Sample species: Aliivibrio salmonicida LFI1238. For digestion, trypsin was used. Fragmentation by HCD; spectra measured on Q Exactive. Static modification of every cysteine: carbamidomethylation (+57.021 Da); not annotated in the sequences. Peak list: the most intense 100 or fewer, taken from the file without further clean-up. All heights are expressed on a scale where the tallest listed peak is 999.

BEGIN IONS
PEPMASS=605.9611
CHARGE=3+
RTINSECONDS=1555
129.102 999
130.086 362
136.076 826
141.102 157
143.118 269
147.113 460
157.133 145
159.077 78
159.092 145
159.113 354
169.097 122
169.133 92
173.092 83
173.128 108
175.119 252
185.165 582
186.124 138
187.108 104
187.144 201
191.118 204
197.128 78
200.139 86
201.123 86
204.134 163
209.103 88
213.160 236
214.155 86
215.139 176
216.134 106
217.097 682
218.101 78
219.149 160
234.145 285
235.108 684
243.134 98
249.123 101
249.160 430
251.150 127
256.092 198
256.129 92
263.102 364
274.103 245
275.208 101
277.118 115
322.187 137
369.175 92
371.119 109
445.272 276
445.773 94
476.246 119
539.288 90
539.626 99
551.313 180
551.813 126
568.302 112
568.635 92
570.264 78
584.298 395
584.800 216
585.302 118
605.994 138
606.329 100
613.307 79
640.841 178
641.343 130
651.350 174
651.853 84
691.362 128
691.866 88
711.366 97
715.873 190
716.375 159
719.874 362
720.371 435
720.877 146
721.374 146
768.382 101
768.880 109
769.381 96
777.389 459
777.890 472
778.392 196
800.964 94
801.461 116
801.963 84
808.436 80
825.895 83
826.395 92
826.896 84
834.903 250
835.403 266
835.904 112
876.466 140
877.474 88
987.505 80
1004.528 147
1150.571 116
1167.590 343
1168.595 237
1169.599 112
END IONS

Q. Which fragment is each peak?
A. [(147.11, "y1"), (234.15, "y2"), (476.25, "y5"), (720.37, "y7"), (876.47, "y8"), (1004.53, "y9"), (1167.59, "y10"), (584.30, "y10^2+"), (640.84, "y11^2+"), (691.36, "y12^2+"), (719.87, "y13^2+"), (777.39, "y14^2+"), (834.90, "y15^2+"), (263.10, "b2"), (129.10, "y1-18"), (130.09, "y1-17"), (216.13, "y2-18"), (173.09, "y3-17^2+"), (987.51, "y9-17"), (1150.57, "y10-17"), (711.37, "y13-17^2+"), (768.38, "y14-18^2+"), (768.88, "y14-17^2+"), (825.90, "y15-18^2+"), (826.40, "y15-17^2+"), (235.11, "a2"), (256.09, "int. DGT-18"), (274.10, "int. DGT"), (136.08, "imm. Y"), (584.80, "y10^2+ M+1"), (585.30, "y10^2+ M+2"), (641.34, "y11^2+ M+1"), (691.87, "y12^2+ M+1"), (721.37, "y7 M+1"), (769.38, "y14-17^2+ M+1"), (777.89, "y14^2+ M+1"), (778.39, "y14^2+ M+2"), (826.90, "y15-17^2+ M+1"), (835.40, "y15^2+ M+1"), (835.90, "y15^2+ M+2"), (877.47, "y8 M+1"), (1168.60, "y10 M+1"), (1169.60, "y10 M+2")]

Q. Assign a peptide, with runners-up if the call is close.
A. FDDGTIYQRPFGGQSK (99%)